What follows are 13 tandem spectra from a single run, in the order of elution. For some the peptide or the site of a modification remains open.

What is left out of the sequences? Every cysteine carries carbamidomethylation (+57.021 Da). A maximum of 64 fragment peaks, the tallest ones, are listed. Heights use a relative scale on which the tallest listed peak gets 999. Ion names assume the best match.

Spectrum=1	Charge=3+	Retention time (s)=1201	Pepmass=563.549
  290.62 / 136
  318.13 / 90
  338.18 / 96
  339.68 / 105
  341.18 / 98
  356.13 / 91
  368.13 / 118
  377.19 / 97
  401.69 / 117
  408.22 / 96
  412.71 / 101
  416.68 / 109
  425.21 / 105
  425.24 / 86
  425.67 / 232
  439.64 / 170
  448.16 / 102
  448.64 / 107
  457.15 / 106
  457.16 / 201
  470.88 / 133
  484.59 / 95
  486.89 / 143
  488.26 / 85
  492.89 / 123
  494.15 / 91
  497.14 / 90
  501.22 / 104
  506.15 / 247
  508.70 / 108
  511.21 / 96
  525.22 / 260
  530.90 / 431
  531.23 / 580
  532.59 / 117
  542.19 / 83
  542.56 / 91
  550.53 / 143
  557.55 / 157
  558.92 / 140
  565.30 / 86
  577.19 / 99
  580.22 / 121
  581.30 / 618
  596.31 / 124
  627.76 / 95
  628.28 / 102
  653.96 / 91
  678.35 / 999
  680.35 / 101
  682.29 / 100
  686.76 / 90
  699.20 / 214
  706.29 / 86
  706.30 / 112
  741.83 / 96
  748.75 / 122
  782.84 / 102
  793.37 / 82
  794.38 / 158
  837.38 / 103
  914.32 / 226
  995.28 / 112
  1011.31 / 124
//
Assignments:
338.18	y2 +YR
425.21	y3 +S
581.30	y5 +GV
678.35	y6 +P
339.68	y6²⁺
793.37	y7 +D
448.64	b7²⁺
506.15	b8²⁺ +D
356.13	b6-H3PO4²⁺
457.16	b8-H3PO4²⁺
497.14	b8-H2O²⁺
748.75	b13-H2O²⁺
530.90	parent-H3PO4³⁺
557.55	parent-H2O³⁺
531.23	parent-H3PO4³⁺ iso1
Candidate peptides:
#1 YHGHS[+79.9663]M[+15.9949]SDPGVSYR (more likely than not)
#2 YHGHSM[+15.9949]S[+79.9663]DPGVSYR (less likely)
The doubt is over which residue is modified.
Measured neutral mass: 1687.625 Da

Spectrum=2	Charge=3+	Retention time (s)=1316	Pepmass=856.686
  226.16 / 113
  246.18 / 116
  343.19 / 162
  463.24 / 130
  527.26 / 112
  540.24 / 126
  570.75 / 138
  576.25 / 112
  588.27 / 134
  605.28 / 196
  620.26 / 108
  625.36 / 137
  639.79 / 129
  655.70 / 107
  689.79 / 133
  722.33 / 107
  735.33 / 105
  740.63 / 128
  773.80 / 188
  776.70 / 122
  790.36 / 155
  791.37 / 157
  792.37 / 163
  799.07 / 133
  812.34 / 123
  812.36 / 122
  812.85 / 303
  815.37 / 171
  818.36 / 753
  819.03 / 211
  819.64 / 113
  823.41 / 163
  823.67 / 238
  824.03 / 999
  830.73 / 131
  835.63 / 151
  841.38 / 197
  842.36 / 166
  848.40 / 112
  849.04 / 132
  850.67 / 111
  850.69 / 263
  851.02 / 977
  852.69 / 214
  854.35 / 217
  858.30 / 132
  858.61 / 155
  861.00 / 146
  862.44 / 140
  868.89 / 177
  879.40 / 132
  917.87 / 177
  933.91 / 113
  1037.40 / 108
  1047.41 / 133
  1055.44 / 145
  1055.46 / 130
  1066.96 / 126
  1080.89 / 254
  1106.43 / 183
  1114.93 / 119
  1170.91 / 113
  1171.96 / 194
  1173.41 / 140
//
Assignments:
246.18	y2 +VK
605.28	y5 +DED
773.80	y13²⁺
1171.96	y20²⁺
226.16	b2 +KP
625.36	b6
576.25	b10²⁺
917.87	b16²⁺
343.19	y3-H2O
527.26	b10-H3PO4²⁺
812.34	b15-H3PO4²⁺
868.89	b16-H3PO4²⁺
1055.44	b19-H3PO4²⁺
824.03	parent-H3PO4³⁺
850.69	parent-H2O³⁺
851.02	parent-NH3³⁺
Candidate peptides:
#1 KPDGVKES[+79.9663]TES[+79.9663]SNTTIEDEDVK (less likely)
#2 KPDGVKES[+79.9663]TESS[+79.9663]NTTIEDEDVK (less likely)
#3 KPDGVKES[+79.9663]TESSNT[+79.9663]TIEDEDVK (less likely)
#4 KPDGVKES[+79.9663]TESSNTT[+79.9663]IEDEDVK (less likely)
The doubt is over which residue is modified.
Measured neutral mass: 2567.036 Da

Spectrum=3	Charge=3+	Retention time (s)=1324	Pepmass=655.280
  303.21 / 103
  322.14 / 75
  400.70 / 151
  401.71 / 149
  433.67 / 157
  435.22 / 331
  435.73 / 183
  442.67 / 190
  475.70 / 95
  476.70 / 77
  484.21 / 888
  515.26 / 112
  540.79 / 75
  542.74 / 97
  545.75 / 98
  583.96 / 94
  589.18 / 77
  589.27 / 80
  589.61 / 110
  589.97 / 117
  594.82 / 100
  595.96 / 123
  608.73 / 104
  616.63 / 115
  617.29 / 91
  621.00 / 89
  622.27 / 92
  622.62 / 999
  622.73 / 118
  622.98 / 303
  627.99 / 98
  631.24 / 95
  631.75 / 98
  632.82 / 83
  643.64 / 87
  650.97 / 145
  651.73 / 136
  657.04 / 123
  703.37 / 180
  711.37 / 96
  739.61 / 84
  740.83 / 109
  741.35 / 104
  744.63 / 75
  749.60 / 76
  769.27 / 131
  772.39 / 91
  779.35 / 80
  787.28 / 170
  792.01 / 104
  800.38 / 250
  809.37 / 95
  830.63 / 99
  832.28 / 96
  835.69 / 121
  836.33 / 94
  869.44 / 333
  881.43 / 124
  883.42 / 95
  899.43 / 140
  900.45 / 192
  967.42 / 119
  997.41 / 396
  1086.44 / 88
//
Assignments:
303.21	y2 +RK
703.37	y6
967.42	y8 +PS[+79.9663]
484.21	y8²⁺
740.83	y13²⁺
787.28	b7
442.67	b8²⁺ +P
997.41	b9 +I
631.24	b11²⁺ +PS[+79.9663]
772.39	y7-H3PO4
869.44	y8-H3PO4
435.22	y8-H3PO4²⁺
475.70	y8-NH3²⁺
769.27	b7-H2O
433.67	b8-H2O²⁺
899.43	b9-H3PO4
622.73	b11-NH3²⁺
622.62	parent-H3PO4³⁺
631.75	b11²⁺ iso1
Candidate peptides:
#1 T[+79.9663]SSKESSPIPS[+79.9663]PTSDRK (less likely)
#2 TS[+79.9663]SKESSPIPS[+79.9663]PTSDRK (less likely)
#3 TSS[+79.9663]KESSPIPS[+79.9663]PTSDRK (less likely)
#4 TSSKESS[+79.9663]PIPS[+79.9663]PTSDRK (less likely)
The doubt is over which residue is modified.
Protein: Spectrin beta chain, non-erythrocytic 1 (SPTBN1, Q01082)
Residues: 2159-2175
Species: Homo sapiens
Measured neutral mass: 1962.818 Da

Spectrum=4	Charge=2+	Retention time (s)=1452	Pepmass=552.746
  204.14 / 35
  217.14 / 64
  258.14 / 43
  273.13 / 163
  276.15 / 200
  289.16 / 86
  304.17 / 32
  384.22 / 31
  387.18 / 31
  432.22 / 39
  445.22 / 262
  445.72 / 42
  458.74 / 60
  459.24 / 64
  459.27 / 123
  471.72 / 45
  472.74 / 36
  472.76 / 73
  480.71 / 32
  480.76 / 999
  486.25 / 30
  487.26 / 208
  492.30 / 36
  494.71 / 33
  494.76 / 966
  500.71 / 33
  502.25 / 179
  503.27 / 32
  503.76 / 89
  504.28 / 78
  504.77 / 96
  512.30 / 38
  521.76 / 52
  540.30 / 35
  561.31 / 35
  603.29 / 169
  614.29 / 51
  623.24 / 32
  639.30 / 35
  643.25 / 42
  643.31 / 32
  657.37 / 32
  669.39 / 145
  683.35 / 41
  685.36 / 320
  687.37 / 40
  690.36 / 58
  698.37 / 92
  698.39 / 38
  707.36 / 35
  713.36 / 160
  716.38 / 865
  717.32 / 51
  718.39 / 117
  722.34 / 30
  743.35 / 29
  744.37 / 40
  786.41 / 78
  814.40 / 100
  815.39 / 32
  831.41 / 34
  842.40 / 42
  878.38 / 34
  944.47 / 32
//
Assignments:
204.14	y2 +GK
432.22	y6
603.29	y9 +GGG
717.32	y10 +N
Candidate peptides:
#1 SKDGNGGGGGGGGK (about even)
Measured neutral mass: 1103.477 Da

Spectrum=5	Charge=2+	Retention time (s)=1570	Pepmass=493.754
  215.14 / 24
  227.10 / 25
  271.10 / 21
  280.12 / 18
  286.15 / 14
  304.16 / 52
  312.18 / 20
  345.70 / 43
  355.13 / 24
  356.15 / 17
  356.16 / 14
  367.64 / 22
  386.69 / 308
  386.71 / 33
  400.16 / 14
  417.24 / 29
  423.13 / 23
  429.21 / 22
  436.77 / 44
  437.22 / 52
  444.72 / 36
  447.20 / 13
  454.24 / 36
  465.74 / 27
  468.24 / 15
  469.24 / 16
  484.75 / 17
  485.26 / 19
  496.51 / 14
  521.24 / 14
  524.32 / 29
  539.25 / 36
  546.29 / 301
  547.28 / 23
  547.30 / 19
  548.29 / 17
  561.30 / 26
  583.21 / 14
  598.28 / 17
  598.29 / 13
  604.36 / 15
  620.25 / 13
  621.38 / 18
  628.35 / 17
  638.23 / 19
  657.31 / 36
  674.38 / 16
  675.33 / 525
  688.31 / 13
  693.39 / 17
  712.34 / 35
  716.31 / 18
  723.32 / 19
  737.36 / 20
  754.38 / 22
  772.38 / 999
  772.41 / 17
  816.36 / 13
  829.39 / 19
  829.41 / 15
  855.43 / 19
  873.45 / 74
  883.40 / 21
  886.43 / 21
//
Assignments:
304.16	y2 +ER
417.24	y3 +I
546.29	y4 +E
675.33	y5 +E
772.38	y6 +P
386.69	y6²⁺
437.22	y7²⁺ +T
215.14	b2 +LT
286.15	y2-H2O
657.31	y5-H2O
754.38	y6-H2O
855.43	y7-H2O
484.75	parent-H2O²⁺
227.10	int PE
Candidate peptides:
#1 LTPEEIER (highly likely)
#2 LTPEELER (less likely)
I/L variants: identical fragment masses.
Chemical formula: C42H71N11O16
Explained intensity: 69%
Measured neutral mass: 985.493 Da

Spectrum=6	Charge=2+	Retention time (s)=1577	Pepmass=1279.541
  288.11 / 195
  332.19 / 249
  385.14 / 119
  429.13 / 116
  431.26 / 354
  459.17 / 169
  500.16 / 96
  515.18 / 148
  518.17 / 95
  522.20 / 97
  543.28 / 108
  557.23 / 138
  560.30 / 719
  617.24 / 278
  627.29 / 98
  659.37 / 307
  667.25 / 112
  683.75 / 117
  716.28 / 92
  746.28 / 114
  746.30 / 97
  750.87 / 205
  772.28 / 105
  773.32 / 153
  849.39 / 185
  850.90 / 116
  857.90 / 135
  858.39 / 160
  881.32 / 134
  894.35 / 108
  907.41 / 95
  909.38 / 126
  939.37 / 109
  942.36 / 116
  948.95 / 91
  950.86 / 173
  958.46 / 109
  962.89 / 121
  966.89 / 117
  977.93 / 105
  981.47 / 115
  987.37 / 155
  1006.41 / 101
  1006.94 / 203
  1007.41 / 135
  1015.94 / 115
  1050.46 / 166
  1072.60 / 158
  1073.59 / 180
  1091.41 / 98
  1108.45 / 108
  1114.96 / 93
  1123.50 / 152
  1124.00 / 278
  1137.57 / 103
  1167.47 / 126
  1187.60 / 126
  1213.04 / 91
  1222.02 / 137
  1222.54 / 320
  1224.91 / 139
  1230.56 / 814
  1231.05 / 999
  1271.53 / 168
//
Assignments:
332.19	y3 +GQK
431.26	y4 +V
560.30	y5 +E
659.37	y6 +V
1072.60	y10
1187.60	y11 +D
849.39	y15²⁺
1006.94	y18²⁺ +AED
1050.46	y19²⁺ +S
459.17	b4
617.24	b6 +SA
746.28	b7 +E
543.28	y5-NH3
857.90	y16-H3PO4²⁺
962.89	y17-NH3²⁺
1123.50	y21-H3PO4²⁺
1230.56	parent-H3PO4²⁺
858.39	y16-H3PO4²⁺ iso1
1124.00	y21-H3PO4²⁺ iso1
Candidate peptides:
#1 VDEDSAEDTQS[+79.9663]NDGKEVVEVGQK (about even)
#2 VDEDSAEDT[+79.9663]QSNDGKEVVEVGQK (about even)
The doubt is over which residue is modified.
Protein: STE20-like serine/threonine-protein kinase (SLK, Q9H2G2)
Residues: 561-583
Species: Homo sapiens
Measured neutral mass: 2557.067 Da

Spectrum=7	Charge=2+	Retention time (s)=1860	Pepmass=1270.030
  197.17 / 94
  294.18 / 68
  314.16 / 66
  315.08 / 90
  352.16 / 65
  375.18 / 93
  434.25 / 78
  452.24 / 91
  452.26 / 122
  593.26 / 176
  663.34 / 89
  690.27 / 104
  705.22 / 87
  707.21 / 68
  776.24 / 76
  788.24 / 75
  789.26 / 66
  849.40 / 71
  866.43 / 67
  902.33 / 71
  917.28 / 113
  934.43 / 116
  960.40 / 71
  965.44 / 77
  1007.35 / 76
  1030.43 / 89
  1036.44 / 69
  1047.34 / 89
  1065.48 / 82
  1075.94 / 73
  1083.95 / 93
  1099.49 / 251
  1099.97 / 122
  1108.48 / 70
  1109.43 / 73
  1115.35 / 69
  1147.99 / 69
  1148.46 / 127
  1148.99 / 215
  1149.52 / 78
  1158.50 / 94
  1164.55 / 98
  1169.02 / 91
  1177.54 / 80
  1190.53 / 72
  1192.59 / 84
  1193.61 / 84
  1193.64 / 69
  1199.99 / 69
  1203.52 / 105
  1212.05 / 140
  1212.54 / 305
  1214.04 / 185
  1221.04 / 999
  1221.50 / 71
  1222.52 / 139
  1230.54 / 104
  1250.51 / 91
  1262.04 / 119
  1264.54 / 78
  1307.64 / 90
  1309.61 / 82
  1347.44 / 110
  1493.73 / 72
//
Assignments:
294.18	y2 +FK
452.26	y4 +SA
1192.59	y12
1307.64	y13 +D
1493.73	y15 +SV
1148.46	y21²⁺
1212.54	y22²⁺ +K
788.24	b6
917.28	b7 +E
1347.44	b11
663.34	y7-H2O
1099.49	y21-H3PO4²⁺
1203.52	y22-H2O²⁺
690.27	b6-H3PO4
1115.35	b9-H2O
1147.99	b22-H3PO4²⁺
1221.04	parent-H3PO4²⁺
Candidate peptides:
#1 DKS[+79.9663]FDDEESVDGNRPSSAASAFK (more likely than not)
#2 DKSFDDEES[+79.9663]VDGNRPSSAASAFK (less likely)
The doubt is over which residue is modified.
Protein: CLIP-associating protein 2 (CLASP2, O75122)
Residues: 6-28
Species: Homo sapiens
Measured neutral mass: 2538.045 Da

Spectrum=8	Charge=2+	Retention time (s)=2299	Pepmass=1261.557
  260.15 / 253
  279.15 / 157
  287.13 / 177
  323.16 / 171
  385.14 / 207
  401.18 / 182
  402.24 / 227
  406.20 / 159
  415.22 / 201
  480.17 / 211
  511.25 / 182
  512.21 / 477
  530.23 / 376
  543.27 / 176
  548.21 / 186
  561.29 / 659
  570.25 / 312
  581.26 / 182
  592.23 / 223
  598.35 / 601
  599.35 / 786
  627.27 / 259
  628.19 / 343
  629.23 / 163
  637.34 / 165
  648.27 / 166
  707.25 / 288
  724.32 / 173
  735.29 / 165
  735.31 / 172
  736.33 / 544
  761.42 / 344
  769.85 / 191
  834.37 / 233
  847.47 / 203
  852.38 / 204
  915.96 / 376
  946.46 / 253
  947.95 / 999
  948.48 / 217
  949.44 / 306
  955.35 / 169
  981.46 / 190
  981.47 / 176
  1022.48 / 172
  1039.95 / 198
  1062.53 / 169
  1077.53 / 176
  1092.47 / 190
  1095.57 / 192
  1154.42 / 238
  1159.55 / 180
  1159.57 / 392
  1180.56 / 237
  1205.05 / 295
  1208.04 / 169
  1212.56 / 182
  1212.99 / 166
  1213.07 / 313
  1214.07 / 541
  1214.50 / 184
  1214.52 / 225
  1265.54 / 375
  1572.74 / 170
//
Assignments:
402.24	y4
598.35	y6 +PV
761.42	y7 +Y
1062.53	y10 +PGM[+15.9949]
1159.57	y11 +P
1572.74	y15
947.95	y19²⁺
628.19	b5
915.96	y19-CH4SO²⁺
530.23	b5-H3PO4
627.27	b6-H3PO4
707.25	b6-H2O
724.32	b7-H3PO4
852.38	b9-H3PO4
1265.54	b13-H3PO4
1212.56	parent-H3PO4²⁺
Candidate peptides:
#1 EPGYT[+79.9663]PPGAGNQNPPGM[+15.9949]YPVTGPK (highly likely)
Chemical formula: C108H161N28O38PS
Explained intensity: 32%
Protein: Lipoma-preferred partner (LPP, Q93052)
Residues: 329-352
Species: Homo sapiens
Measured neutral mass: 2521.099 Da

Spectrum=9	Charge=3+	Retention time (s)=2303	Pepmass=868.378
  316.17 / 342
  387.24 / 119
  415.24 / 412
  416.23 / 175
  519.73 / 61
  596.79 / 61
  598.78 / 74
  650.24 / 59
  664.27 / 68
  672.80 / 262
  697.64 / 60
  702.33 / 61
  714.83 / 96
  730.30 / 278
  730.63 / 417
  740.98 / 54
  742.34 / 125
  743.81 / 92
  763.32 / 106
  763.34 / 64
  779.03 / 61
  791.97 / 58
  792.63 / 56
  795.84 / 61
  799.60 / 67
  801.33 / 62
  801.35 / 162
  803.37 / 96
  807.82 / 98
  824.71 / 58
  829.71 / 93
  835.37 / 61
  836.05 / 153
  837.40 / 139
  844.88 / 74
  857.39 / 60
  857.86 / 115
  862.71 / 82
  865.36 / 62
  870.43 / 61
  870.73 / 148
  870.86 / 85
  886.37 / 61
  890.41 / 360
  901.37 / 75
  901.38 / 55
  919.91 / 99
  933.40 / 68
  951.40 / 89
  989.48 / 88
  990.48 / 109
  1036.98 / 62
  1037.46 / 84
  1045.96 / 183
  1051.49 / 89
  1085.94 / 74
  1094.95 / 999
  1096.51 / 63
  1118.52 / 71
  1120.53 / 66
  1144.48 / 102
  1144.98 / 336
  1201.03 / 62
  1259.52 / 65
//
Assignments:
702.33	y6
803.37	y7 +T
890.41	y8 +S
989.48	y9 +V
1118.52	y10 +E
672.80	y12²⁺ +PE
763.32	y13²⁺ +T[+79.9663]
1094.95	y19²⁺
1144.48	y20²⁺ +V
1201.03	y21²⁺ +I
316.17	b3 +AMI
415.24	b4 +V
1259.52	b11
807.82	b14²⁺ +PEE
951.40	b17²⁺ +VST
870.43	y16-H3PO4²⁺
1045.96	y19-H3PO4²⁺
1085.94	y19-H2O²⁺
387.24	a4
862.71	parent-NH3³⁺
664.27	int PSS[+79.9663]PSK
990.48	y9 iso1
Candidate peptides:
#1 AMIVPSS[+79.9663]PSKT[+79.9663]PEEVSTPAEEEK (about even)
#2 AMIVPSS[+79.9663]PS[+79.9663]KTPEEVSTPAEEEK (less likely)
#3 AMIVPS[+79.9663]SPSKT[+79.9663]PEEVSTPAEEEK (less likely)
The doubt is over which residue is modified.
Protein: Ankyrin-2 (ANK2, Q01484)
Residues: 3787-3809
Species: Homo sapiens
Measured neutral mass: 2602.112 Da

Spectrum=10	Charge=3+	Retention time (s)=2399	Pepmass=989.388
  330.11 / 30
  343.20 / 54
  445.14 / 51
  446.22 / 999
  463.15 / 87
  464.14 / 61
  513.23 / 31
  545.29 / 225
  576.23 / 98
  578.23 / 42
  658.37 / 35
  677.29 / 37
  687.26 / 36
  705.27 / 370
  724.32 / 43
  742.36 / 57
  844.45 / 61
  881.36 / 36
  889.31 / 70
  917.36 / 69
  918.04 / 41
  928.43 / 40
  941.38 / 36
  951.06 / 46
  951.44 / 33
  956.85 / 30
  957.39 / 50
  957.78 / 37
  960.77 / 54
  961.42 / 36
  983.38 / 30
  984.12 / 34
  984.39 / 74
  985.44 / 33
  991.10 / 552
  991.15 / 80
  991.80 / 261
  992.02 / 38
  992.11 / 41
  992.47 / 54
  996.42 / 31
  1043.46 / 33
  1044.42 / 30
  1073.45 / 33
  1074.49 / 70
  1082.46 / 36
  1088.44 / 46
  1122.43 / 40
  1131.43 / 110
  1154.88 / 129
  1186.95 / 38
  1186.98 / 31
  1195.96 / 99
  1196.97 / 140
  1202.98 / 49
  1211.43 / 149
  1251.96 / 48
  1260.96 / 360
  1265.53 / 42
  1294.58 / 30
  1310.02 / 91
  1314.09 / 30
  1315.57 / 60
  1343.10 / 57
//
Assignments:
446.22	y4
545.29	y5 +V
658.37	y6 +L
844.45	y8 +DA
1074.49	y10 +DD
1044.42	y18²⁺
1131.43	y20²⁺ +SS
1195.96	y21²⁺ +E
1310.02	y23²⁺ +DL
917.36	y24³⁺ +M
463.15	b4
576.23	b5 +L
705.27	b6 +E
889.31	b15²⁺
1154.88	b20²⁺
1211.43	b21²⁺ +L
1260.96	b22²⁺ +V
1082.46	y20-H3PO4²⁺
1122.43	y20-H2O²⁺
1186.95	y21-H2O²⁺
330.11	b3-H2O
445.14	b4-H2O
687.26	b6-H2O
1251.96	b22-H2O²⁺
983.38	parent-H2O³⁺
Candidate peptides:
#1 DTMDLESSSS[+79.9663]EEEKEDDDDALVPDSK (less likely)
#2 DTMDLESSS[+79.9663]SEEEKEDDDDALVPDSK (less likely)
#3 DTMDLESS[+79.9663]SSEEEKEDDDDALVPDSK (less likely)
#4 DTMDLES[+79.9663]SSSEEEKEDDDDALVPDSK (less likely)
The doubt is over which residue is modified.
Protein: Transport and Golgi organization protein 1 homolog (MIA3, Q5JRA6)
Residues: 399-424
Species: Homo sapiens
Measured neutral mass: 2965.142 Da

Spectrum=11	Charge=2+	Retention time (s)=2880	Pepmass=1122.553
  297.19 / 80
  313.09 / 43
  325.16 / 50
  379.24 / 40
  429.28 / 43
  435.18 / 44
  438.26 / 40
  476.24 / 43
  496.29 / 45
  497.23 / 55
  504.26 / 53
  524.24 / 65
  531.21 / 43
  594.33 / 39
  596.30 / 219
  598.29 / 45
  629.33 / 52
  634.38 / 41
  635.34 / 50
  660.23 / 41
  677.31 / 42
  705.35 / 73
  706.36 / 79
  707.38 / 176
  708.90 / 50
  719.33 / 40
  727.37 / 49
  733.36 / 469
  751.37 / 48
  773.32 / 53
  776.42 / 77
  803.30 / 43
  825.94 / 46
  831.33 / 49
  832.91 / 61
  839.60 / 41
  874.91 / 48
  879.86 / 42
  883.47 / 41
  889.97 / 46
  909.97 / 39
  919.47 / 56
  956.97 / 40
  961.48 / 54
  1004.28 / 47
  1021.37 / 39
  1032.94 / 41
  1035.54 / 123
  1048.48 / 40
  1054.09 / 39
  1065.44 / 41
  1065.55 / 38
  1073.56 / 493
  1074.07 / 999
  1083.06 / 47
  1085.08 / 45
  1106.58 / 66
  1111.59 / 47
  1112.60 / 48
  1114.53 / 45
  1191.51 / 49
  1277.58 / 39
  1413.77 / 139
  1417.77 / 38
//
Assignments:
1035.54	y9
1106.58	y10 +A
1413.77	y13 +PPI
707.38	y13²⁺
831.33	b7
496.29	y4-H2O
727.37	y6-NH3
497.23	b5-H3PO4
596.30	b6-H3PO4
733.36	b7-H3PO4
1111.59	b11-H3PO4
1073.56	parent-H3PO4²⁺
635.34	int PPPTEI
1074.07	parent-H3PO4²⁺ iso1
1112.60	b11-H3PO4 iso1
Candidate peptides:
#1 AS[+79.9663]LENVHPPIAPPPTEIPER (highly likely)
Chemical formula: C97H155N26O33P
Explained intensity: 56%
Protein: E3 ubiquitin-protein ligase Hakai (CBLL1, Q75N03)
Residues: 200-219
Species: Homo sapiens
Measured neutral mass: 2243.091 Da

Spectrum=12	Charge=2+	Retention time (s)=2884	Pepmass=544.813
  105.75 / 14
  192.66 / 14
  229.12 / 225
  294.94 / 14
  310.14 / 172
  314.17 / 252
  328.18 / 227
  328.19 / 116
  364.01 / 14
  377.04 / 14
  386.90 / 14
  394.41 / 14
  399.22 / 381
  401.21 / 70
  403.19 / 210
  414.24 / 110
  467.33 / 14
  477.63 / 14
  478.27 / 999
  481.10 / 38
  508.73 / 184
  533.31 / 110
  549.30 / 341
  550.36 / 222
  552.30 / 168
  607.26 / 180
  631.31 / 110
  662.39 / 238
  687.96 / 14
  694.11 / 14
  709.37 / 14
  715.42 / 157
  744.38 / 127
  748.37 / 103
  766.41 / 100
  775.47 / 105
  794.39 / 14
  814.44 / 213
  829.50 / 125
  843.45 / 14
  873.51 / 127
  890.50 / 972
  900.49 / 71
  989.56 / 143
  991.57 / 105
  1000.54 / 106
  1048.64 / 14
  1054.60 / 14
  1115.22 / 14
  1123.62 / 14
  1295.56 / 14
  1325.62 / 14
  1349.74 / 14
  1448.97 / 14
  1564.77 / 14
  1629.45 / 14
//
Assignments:
478.27	y4
549.30	y5 +A
662.39	y6 +L
775.47	y7 +L
890.50	y8 +D
989.56	y9 +V
314.17	b3 +VVD
229.12	int DL
328.19	int VDL
Candidate peptides:
#1 VVDLLAPYAK (highly likely)
Chemical formula: C52H85N11O14
Explained intensity: 47%
Protein: ATP synthase F(1) complex subunit beta, mitochondrial (ATP5F1B, P06576)
Residues: 189-198
Species: Homo sapiens
Measured neutral mass: 1087.611 Da

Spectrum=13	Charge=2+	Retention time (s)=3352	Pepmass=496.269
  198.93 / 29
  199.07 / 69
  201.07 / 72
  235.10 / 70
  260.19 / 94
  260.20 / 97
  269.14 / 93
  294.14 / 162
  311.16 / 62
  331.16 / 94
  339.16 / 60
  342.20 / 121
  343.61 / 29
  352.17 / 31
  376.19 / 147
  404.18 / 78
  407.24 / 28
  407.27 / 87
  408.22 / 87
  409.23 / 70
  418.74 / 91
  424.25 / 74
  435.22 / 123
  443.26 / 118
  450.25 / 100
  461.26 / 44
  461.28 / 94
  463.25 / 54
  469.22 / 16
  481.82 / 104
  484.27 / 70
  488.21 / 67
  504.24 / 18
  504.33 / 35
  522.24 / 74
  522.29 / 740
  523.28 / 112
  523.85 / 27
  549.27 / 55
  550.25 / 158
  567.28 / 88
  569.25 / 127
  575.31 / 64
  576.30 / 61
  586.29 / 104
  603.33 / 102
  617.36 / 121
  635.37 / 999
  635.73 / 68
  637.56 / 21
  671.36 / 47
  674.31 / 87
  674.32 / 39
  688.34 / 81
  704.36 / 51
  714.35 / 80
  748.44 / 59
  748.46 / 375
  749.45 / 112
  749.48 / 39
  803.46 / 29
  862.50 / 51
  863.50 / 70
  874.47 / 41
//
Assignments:
260.20	y2 +IK
407.27	y3 +F
522.29	y4 +D
635.37	y5 +L
748.46	y6 +L
862.50	y7 +N
617.36	y5-H2O
567.28	b5-H2O
714.35	b6-H2O
342.20	int LLD
376.19	int LDF
Candidate peptides:
#1 ENLLDFIK (highly likely)
Chemical formula: C46H74N10O14
Explained intensity: 44%
Protein: Protein disulfide-isomerase (P4HB, P07237)
Residues: 223-230
Species: Homo sapiens
Measured neutral mass: 990.523 Da

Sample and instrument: Material from Homo sapiens was analysed. The digesting enzyme was trypsin. Instrument for these spectra: autoflex.